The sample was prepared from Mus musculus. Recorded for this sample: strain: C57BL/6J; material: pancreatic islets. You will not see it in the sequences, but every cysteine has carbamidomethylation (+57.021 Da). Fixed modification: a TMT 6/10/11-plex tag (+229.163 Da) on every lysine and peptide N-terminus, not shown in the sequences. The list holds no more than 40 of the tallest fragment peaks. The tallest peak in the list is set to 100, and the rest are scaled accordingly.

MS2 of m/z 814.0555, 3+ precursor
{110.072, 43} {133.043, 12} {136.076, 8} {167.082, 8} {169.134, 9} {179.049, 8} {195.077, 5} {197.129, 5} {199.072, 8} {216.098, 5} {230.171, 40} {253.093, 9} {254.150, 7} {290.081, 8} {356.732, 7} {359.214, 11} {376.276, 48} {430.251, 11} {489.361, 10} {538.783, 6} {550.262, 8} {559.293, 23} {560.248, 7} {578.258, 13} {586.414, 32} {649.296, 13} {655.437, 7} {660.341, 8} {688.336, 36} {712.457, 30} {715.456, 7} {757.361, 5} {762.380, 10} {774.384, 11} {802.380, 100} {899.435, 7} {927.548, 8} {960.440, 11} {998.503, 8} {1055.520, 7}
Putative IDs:
* EAEENPVGACESQGS(ph)PLK: near certain, 99%
Mods: phosphorylation on S15
Monoisotopic mass: 2439.1395 Da
Bond coverage: 11 of 17
From protein: SH3 and PX domain-containing protein 2A (Sh3pxd2a, O89032)
Position in protein: 532-549
Order not shown by the fragments: A9-S15
Fragment assignments:
ion	m/z
y1	376.28
y2	489.36
y3	586.41
b1	359.21
b2	430.25
b3	559.29
b4	688.34
b5	802.38
b6	899.44
b7	998.50
b8	1055.52
y4-H3PO4	655.44
y5-H3PO4	712.46
y5-H3PO4 2+	356.73
y7-H3PO4	927.55
y9-NH3 2+	649.30
a4	660.34
a5	774.38
internal PV-CO	169.13
internal PV	197.13
internal SQ	216.10
internal PVG	254.15
internal CE	290.08
immonium C(cam)	133.04
tag ion	230.17